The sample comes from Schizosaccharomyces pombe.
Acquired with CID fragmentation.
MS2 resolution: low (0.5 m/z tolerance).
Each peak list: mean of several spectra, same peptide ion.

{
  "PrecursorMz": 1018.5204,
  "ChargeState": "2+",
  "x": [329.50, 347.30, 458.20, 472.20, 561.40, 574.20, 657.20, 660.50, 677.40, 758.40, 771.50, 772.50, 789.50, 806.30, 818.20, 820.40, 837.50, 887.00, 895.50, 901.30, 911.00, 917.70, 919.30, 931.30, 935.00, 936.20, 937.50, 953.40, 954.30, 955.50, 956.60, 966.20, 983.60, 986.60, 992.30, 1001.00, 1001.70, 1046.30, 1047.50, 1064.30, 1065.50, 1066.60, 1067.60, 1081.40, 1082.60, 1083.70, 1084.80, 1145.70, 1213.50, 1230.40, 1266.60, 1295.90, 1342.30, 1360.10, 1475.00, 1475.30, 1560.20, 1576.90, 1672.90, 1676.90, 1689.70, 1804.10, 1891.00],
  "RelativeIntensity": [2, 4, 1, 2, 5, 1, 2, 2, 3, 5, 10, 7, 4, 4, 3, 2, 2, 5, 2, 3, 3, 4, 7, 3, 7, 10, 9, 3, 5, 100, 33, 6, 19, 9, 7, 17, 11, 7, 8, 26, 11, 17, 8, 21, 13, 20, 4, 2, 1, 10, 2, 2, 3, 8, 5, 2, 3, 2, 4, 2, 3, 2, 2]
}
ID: VFNNSDEFQPSPLTLLSK
Confidence: firm
Competing matches: -
Modified residues: none
Formula: C92H142N22O30
Theoretical neutral mass: 2035.0262 Da
Explained intensity: 63%
Bond coverage: 8 of 17
Organism: Schizosaccharomyces pombe
Order taken from the database: V1-F2, N3-D6, P10-S11, P12-L13, T14-L15, L16-K18
Peaks accounted for: 347.30 (y3), 458.20 (b4-NH3), 561.40 (y5), 677.40 (b6), 771.50 (y7), 806.30 (b7), 895.50 (y16(2+)), 936.20 (b8-NH3), 937.50 (y9-H2O), 953.40 (b8), 955.50 (y9), 956.60 (y9 M+1), 1064.30 (b9-NH3), 1065.50 (b9-NH3 M+1), 1066.60 (y10-NH3), 1067.60 (y10-NH3 M+1), 1081.40 (b9), 1082.60 (b9 M+1), 1083.70 (y10), 1084.80 (y10 M+1), 1230.40 (y11), 1672.90 (b15-NH3), 1689.70 (b15)